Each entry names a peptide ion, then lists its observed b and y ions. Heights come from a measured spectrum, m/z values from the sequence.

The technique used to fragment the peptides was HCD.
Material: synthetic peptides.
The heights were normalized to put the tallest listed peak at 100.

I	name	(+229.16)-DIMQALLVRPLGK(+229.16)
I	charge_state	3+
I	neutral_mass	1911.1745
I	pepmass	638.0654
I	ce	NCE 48
mass/charge | Abund | Ion
322.221 | 3 | y4^2+
345.197 | 100 | b1
376.276 | 12 | y1
433.297 | 41 | y2
449.805 | 2 | y6^2+
458.281 | 47 | b2
506.347 | 1 | y7^2+
546.381 | 16 | y3
589.322 | 40 | b3
598.408 | 2 | y9^2+
635.381 | 2 | b9^2+
643.434 | 50 | y4
662.437 | 2 | y10^2+
717.380 | 45 | b4
727.958 | 3 | y11^2+
784.500 | 4 | y12^2+
788.417 | 50 | b5
799.535 | 1 | y5
898.604 | 2 | y6
901.501 | 19 | b6
1011.688 | 2 | y7
1014.586 | 5 | b7
1113.654 | 2 | b8
1124.772 | 2 | y8
1195.809 | 3 | y9
1323.867 | 2 | y10
1454.908 | 1 | y11
//

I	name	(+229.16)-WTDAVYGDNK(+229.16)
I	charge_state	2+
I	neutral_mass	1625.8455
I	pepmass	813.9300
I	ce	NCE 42
mass/charge | Abund | Ion
376.276 | 23 | y1
416.250 | 31 | b1
490.319 | 56 | y2
517.297 | 11 | b2
605.346 | 7 | y3
632.324 | 100 | b3
662.367 | 17 | y4
703.361 | 44 | b4
802.430 | 16 | b5
825.430 | 16 | y5
924.499 | 6 | y6
965.493 | 4 | b6
995.536 | 7 | y7
1110.563 | 2 | y8
1137.541 | 5 | b8
1211.611 | 3 | y9
//

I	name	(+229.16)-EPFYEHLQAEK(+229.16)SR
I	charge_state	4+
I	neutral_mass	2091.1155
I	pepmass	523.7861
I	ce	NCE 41
mass/charge | Abund | Ion
175.119 | 16 | y1
262.151 | 2 | y2
310.208 | 11 | y3^2+
359.213 | 76 | b1
374.729 | 3 | y4^2+
399.902 | 20 | y8^3+
410.248 | 16 | y5^2+
456.266 | 40 | b2
474.277 | 65 | y6^2+
516.753 | 18 | b6^2+
530.819 | 100 | y7^2+
573.295 | 2 | b7^2+
578.644 | 3 | y12^3+
599.349 | 48 | y8^2+
603.334 | 82 | b3
619.409 | 3 | y3
637.324 | 3 | b8^2+
663.870 | 23 | y9^2+
745.402 | 18 | y10^2+
748.451 | 2 | y4
766.397 | 32 | b4
818.936 | 5 | y11^2+
819.489 | 8 | y5
867.462 | 16 | y12^2+
895.440 | 43 | b5
947.547 | 8 | y6
1060.631 | 4 | y7
//

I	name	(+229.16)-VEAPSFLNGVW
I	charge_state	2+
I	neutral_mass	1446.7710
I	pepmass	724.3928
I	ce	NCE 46
mass/charge | Abund | Ion
205.097 | 12 | y1
304.166 | 3 | y2
329.239 | 33 | b1
458.281 | 94 | b2
529.318 | 100 | b3
626.371 | 13 | b4
713.403 | 84 | b5
860.472 | 44 | b6
973.556 | 5 | b7
1087.599 | 3 | b8
//

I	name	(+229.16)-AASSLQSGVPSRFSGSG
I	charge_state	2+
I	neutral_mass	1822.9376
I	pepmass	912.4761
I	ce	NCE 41
mass/charge | Abund | Ion
163.071 | 5 | y2
220.093 | 3 | y3
301.207 | 100 | b1
307.125 | 2 | y4
372.244 | 57 | b2
454.193 | 5 | y5
459.276 | 43 | b3
546.308 | 71 | b4
610.294 | 8 | y6
659.393 | 33 | b5
685.883 | 3 | b12^2+
697.326 | 4 | y7
787.451 | 27 | b6
794.379 | 39 | y8
874.483 | 16 | b7
893.448 | 5 | y9
931.505 | 40 | b8
950.469 | 15 | y10
1030.573 | 14 | b9
1037.501 | 17 | y11
1165.560 | 10 | y12
1278.644 | 7 | y13
1365.676 | 7 | y14
1452.708 | 7 | y15
1523.745 | 6 | y16
//

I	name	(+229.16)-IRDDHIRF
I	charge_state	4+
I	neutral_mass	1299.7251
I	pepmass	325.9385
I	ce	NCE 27
mass/charge | Abund | Ion
166.086 | 3 | y1
218.139 | 3 | y3^2+
250.181 | 4 | b2^2+
286.669 | 16 | y4^2+
289.494 | 9 | b5^3+
307.695 | 30 | b3^2+
322.187 | 45 | y2
343.254 | 4 | b1
344.182 | 8 | y5^2+
365.208 | 100 | b4^2+
379.223 | 3 | b7^3+
401.696 | 3 | y6^2+
433.738 | 20 | b5^2+
435.271 | 58 | y3
490.280 | 1 | b6^2+
729.409 | 1 | b4
//